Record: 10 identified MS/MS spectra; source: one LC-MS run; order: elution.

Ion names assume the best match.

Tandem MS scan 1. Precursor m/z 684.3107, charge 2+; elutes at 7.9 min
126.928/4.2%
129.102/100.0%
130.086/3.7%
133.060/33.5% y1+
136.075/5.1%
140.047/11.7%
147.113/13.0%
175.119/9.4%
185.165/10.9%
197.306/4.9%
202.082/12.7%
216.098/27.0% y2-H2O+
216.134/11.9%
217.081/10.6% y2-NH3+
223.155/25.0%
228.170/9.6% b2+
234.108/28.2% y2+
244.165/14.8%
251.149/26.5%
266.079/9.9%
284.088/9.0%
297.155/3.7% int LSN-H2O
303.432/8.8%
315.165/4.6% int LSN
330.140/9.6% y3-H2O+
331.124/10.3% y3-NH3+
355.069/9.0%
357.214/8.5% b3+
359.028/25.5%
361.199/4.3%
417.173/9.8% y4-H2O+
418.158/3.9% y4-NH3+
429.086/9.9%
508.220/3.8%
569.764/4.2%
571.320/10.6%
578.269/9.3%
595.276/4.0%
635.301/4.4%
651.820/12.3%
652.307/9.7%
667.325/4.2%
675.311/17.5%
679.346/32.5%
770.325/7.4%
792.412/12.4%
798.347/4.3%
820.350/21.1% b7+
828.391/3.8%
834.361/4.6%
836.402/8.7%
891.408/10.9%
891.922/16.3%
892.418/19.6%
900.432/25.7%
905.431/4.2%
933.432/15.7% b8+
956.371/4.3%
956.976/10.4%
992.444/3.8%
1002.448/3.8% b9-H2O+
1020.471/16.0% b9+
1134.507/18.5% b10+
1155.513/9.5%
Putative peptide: VKESC[Carbamidomethyl]TDLSNTN
Certainty: 99%
Chemical formula: C53H90N16O24S
Precursor error: +2.5 ppm
Cleavages seen: 7 of 11
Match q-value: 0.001
Measured neutral mass: 1366.607 Da

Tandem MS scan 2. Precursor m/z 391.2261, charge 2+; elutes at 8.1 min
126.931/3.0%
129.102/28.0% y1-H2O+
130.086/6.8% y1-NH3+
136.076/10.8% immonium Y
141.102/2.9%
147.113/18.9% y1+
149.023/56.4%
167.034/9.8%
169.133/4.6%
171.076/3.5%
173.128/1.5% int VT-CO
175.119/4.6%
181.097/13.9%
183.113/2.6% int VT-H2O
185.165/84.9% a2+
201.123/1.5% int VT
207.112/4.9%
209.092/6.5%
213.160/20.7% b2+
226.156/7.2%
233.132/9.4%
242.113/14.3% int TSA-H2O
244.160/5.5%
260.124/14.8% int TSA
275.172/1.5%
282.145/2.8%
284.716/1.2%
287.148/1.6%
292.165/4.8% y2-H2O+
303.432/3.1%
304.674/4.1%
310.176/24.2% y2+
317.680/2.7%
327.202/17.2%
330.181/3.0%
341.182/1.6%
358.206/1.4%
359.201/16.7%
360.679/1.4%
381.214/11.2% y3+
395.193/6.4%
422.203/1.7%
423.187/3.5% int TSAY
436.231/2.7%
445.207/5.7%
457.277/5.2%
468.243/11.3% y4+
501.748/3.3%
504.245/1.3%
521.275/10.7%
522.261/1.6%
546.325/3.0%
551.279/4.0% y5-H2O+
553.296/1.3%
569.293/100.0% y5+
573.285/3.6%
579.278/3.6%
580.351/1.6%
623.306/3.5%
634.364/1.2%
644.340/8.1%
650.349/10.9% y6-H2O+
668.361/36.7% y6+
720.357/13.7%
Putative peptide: IVTSAYK
Certainty: 99%
Chemical formula: C36H60N8O11
Precursor error: -0.6 ppm
Cleavages seen: 6 of 6
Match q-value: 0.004
Measured neutral mass: 780.438 Da

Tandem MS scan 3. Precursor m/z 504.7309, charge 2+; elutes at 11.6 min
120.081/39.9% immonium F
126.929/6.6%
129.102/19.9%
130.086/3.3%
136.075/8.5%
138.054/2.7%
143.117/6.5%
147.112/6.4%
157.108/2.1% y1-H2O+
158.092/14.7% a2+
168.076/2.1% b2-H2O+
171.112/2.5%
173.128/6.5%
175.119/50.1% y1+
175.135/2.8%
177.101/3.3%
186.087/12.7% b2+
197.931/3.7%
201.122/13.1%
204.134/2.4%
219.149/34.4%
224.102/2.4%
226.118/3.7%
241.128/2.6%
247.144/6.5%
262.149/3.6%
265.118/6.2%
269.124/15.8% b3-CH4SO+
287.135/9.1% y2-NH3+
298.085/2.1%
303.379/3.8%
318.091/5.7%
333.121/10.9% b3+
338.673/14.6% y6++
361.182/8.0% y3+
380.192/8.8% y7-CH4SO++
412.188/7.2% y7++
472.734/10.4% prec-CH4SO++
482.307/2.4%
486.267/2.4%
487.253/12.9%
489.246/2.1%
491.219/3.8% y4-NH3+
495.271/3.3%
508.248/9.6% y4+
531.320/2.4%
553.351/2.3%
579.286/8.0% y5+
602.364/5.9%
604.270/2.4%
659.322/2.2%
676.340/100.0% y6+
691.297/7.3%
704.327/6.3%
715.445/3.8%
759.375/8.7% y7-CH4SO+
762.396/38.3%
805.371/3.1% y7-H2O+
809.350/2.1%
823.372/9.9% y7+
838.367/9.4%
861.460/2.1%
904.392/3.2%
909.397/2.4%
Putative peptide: NAM[Oxidation]PAFGER
Certainty: 99%
Chemical formula: C42H65N13O14S
Precursor error: -2.2 ppm
Cleavages seen: 6 of 8
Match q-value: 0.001
Measured neutral mass: 1007.447 Da

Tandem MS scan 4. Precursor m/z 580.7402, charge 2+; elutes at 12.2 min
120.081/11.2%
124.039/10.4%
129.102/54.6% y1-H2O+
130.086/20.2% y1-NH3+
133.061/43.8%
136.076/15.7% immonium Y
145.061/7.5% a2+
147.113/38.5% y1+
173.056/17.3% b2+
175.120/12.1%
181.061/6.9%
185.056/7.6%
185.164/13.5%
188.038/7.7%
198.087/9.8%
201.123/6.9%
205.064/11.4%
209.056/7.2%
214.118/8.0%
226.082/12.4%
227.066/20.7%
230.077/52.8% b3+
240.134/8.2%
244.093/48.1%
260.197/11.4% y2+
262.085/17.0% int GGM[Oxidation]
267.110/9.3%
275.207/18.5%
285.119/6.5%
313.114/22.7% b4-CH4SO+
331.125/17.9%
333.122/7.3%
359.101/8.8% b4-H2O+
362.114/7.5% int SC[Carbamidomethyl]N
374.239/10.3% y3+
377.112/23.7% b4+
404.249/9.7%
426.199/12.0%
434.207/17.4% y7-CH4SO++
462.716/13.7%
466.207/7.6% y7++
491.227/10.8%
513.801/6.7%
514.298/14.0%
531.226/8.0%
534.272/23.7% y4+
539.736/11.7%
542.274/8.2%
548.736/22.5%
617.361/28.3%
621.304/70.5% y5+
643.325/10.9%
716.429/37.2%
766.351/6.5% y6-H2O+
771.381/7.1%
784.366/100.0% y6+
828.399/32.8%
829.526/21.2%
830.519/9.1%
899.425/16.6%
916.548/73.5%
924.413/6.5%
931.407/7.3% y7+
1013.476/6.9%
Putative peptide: DGGM[Oxidation]YSC[Carbamidomethyl]NLK
Certainty: 99%
Chemical formula: C46H73N13O18S2
Precursor error: +1.8 ppm
Cleavages seen: 8 of 9
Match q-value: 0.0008
Measured neutral mass: 1159.466 Da

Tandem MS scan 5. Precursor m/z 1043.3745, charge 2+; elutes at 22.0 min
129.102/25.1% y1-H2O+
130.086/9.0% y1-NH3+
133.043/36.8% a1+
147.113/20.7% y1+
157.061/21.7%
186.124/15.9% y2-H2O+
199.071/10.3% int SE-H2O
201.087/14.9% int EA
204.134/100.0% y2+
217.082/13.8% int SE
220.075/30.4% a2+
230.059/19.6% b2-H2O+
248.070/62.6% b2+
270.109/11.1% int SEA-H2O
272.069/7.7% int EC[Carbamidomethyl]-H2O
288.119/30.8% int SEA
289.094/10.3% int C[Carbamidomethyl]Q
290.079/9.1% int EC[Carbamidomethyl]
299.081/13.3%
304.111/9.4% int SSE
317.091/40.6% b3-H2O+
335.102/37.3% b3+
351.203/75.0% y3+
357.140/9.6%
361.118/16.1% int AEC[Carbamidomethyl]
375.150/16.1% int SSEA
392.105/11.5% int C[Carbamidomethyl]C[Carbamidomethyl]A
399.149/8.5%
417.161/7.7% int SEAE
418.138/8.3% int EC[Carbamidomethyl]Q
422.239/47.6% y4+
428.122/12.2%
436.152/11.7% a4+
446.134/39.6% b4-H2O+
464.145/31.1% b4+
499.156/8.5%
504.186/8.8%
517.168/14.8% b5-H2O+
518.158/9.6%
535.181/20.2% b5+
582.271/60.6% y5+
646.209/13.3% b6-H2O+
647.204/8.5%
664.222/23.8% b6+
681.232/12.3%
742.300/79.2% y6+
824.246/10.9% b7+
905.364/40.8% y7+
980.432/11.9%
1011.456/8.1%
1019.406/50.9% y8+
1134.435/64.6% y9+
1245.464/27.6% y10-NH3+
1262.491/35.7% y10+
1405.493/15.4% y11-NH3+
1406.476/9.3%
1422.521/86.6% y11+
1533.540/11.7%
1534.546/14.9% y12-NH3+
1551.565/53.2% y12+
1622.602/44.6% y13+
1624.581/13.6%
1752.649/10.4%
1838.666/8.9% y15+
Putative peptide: C[Carbamidomethyl]SSEAEC[Carbamidomethyl]QDNYC[Carbamidomethyl]C[Carbamidomethyl]AFGK
Certainty: 99%
Chemical formula: C81H120N24O33S4
Precursor error: +0.6 ppm
Cleavages seen: 15 of 16
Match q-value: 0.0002
Measured neutral mass: 2084.734 Da

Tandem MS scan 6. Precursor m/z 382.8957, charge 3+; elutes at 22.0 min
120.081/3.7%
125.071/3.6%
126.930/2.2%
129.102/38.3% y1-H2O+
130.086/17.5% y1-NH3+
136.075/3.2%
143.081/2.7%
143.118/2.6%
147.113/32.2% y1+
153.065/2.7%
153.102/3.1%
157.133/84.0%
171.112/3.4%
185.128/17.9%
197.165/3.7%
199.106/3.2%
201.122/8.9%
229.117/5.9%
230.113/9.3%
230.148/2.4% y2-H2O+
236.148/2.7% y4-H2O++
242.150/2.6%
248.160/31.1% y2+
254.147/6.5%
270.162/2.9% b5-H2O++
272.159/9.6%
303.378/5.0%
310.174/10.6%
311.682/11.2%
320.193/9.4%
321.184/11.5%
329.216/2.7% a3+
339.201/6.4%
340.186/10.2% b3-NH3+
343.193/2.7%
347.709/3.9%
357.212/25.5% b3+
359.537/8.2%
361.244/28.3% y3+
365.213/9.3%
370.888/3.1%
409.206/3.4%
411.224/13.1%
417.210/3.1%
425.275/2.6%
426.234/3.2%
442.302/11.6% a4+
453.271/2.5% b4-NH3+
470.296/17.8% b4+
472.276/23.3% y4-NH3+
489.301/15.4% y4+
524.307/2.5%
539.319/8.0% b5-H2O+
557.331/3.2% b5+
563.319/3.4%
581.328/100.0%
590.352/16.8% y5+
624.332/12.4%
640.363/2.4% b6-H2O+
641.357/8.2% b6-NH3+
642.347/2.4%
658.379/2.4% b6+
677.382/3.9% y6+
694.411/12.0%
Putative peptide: KIDLSTQLTK
Certainty: 99%
Chemical formula: C50H91N13O17
Precursor error: -0.3 ppm
Cleavages seen: 7 of 9
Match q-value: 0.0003
Measured neutral mass: 1145.665 Da

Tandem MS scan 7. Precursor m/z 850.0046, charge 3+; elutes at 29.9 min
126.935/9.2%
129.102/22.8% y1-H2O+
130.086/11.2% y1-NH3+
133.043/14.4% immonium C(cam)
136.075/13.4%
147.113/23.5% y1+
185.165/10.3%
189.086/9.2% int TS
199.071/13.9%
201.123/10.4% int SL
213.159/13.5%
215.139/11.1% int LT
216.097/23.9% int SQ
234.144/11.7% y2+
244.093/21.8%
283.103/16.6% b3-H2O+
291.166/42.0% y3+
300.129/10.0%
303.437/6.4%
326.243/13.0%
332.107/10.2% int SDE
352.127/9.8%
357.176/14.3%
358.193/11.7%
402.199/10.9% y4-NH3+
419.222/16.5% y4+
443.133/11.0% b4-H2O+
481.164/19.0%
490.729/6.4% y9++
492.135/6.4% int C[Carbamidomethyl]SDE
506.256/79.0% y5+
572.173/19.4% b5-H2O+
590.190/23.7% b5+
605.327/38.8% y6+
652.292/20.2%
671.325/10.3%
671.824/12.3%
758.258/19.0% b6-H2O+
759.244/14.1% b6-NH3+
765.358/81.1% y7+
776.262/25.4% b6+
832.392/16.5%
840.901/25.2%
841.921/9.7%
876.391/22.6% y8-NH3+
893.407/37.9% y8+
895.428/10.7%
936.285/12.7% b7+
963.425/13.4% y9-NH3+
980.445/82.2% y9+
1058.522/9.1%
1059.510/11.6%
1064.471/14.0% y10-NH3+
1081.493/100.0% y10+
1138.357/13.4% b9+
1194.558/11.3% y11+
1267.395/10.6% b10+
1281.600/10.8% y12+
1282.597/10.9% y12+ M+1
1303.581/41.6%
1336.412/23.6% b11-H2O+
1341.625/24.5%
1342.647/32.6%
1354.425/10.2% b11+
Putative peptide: EGNC[Carbamidomethyl]EWC[Carbamidomethyl]SDESLTSQC[Carbamidomethyl]VSQGSK
Certainty: 99%
Chemical formula: C99H154N30O43S3
Precursor error: -1.1 ppm
Cleavages seen: 16 of 21
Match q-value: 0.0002
Measured neutral mass: 2546.992 Da

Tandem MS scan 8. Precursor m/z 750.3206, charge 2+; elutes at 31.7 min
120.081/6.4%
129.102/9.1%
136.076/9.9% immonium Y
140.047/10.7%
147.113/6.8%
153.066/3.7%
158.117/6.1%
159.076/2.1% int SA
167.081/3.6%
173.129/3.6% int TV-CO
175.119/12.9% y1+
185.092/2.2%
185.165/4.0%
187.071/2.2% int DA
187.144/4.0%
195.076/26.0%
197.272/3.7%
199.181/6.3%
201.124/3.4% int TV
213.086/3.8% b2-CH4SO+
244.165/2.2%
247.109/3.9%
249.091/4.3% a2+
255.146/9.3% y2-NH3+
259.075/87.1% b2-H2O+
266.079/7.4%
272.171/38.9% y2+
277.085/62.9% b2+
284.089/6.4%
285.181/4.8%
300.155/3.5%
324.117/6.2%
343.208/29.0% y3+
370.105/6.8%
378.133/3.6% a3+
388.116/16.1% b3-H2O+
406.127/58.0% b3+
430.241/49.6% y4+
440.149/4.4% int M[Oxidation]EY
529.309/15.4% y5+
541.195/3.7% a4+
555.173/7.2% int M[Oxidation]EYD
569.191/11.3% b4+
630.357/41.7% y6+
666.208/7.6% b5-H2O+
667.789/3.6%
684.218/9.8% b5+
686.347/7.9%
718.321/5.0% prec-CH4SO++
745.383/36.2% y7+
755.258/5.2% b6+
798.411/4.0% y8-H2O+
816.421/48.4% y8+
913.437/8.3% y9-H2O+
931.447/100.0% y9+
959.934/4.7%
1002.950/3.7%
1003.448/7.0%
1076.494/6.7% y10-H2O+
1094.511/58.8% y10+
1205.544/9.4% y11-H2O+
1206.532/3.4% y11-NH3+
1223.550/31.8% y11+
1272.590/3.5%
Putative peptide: [Acetyl]-SM[Oxidation]EYDADTVSAPR
Certainty: 99%
Chemical formula: C61H94N16O26S
Precursor error: +1.4 ppm
Cleavages seen: 11 of 12
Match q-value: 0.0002
Measured neutral mass: 1498.627 Da

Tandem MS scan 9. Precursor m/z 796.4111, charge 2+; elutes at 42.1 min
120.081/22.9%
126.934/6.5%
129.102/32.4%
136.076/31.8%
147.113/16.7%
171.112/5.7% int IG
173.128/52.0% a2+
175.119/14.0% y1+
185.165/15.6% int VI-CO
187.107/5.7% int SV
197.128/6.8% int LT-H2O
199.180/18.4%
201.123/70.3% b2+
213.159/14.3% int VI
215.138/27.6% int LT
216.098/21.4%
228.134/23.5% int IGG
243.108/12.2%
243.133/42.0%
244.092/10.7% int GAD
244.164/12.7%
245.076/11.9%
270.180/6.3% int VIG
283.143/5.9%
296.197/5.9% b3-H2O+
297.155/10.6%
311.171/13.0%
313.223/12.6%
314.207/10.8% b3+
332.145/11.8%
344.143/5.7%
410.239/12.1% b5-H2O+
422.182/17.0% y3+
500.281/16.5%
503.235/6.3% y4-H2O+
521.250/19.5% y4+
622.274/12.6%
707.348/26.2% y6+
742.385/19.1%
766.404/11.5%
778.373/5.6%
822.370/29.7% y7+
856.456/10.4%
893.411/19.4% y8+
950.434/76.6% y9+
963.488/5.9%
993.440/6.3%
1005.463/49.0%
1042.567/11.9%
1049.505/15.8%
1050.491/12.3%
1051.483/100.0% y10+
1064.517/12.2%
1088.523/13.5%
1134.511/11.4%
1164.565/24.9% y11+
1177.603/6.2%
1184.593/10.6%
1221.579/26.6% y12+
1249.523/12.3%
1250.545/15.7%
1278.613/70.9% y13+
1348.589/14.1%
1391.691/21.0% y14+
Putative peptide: TVIGGLTGADSVVC[Carbamidomethyl]SR
Certainty: 99%
Chemical formula: C65H114N20O24S
Precursor error: +2.6 ppm
Cleavages seen: 12 of 15
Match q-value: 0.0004
Measured neutral mass: 1590.808 Da

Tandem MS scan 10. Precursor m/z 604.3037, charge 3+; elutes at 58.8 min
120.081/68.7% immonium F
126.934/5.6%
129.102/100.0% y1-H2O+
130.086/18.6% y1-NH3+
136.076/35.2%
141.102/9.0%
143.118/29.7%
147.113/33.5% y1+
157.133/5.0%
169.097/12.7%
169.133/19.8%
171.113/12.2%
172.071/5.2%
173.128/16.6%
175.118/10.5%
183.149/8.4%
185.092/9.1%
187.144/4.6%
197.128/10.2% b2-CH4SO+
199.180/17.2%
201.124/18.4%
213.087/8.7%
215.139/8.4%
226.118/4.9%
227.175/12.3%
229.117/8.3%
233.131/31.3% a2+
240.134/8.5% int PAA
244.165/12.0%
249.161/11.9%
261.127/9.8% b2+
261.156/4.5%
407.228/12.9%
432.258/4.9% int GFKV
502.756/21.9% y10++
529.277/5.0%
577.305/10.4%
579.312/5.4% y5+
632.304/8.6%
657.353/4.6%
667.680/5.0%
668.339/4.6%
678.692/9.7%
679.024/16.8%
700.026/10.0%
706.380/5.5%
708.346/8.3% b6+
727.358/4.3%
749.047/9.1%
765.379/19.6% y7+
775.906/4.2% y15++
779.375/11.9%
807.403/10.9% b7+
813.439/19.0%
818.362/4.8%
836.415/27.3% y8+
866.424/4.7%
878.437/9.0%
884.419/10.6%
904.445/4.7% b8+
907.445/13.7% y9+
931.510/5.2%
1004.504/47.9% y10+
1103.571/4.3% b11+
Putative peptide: M[Oxidation]LDGFKVPAAGEDFAVK
Certainty: 99%
Chemical formula: C82H127N19O25S
Precursor error: -4.3 ppm
Cleavages seen: 9 of 16
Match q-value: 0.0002
Measured neutral mass: 1809.889 Da

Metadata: For digestion, trypsin was used. Ions fragmented via HCD.